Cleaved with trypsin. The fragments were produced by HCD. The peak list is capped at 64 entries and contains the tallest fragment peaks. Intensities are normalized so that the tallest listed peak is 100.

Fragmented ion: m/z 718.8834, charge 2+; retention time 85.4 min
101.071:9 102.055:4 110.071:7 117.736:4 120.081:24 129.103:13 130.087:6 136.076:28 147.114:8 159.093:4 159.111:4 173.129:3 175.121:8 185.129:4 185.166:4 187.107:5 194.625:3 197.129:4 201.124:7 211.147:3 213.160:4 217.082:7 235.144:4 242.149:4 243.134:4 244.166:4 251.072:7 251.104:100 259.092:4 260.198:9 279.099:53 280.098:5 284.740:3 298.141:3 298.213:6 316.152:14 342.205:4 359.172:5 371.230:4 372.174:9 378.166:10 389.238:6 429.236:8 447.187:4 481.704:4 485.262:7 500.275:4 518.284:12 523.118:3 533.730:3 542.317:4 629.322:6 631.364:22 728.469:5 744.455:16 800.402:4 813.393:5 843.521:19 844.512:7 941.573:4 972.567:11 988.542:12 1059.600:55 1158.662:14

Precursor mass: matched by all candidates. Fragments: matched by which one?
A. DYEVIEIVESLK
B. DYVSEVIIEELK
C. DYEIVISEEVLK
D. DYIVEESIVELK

B, sequence DYVSEVIIEELK. Matched b and y ions by option: 4 for A, 12 for B, 4 for C and 5 for D.

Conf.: confident
Fragment matches: a2 = 251.10 | y9 = 1059.60 | b2 = 279.10 | imm(Y) = 136.08 | y5 = 631.36 | y7 = 843.52 | y6 = 744.46 | y10 = 1158.66 | VSE internal = 316.15 | y1-H2O = 129.10 | y4 = 518.28 | y8 = 972.57 | b3 = 378.17 | y2 = 260.20 | SEVI internal = 429.24 | y1 = 147.11 | IIEE internal = 485.26 | SE internal = 217.08 | y3 = 389.24 | y1-NH3 = 130.09 | VS internal = 187.11 | IE internal = 243.13 | VI internal = 213.16 | imm(E) = 102.06 | y4-H2O = 500.28 | VI-CO internal = 185.17 | EVI internal = 342.21 | y3-H2O = 371.23 | b4-H2O = 447.19 | EE internal = 259.09 | VSE-H2O internal = 298.14